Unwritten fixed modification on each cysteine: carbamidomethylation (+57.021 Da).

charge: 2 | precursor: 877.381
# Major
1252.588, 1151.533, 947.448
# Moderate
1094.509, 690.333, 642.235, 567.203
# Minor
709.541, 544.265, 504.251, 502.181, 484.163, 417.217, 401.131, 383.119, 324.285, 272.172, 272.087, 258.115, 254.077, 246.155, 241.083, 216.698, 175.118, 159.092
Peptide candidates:
- (fo)-DQETTGFAWWSGNAR	probable
Formula: C77H104N22O26; Intensity explained: 91%; Bond coverage: 11 of 14; Organism: Chlamydomonas reinhardtii; Residues the ladder does not order: D1-Q2, A8-W9, G12-N13
Ions assigned:
159.092,Imm-W
175.118,y1
246.155,y2
254.077,b2-H2O
272.087,b2
383.119,b3-H2O
401.131,b3
417.217,y4
484.163,b4-H2O
502.181,b4
504.251,y5
642.235,b6-H2O
690.333,y6
947.448,y8
1094.509,y9
1151.533,y10
1252.588,y11

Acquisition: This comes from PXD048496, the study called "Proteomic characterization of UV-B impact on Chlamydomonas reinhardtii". The origin of the sample is Chlamydomonas reinhardtii. Sample conditions: material: cells, membrane-enriched pellet; treatment: UV-B; time: 16 h; medium: High Salt Medium. The digest was prepared with trypsin. Instrument used: Q Exactive HF.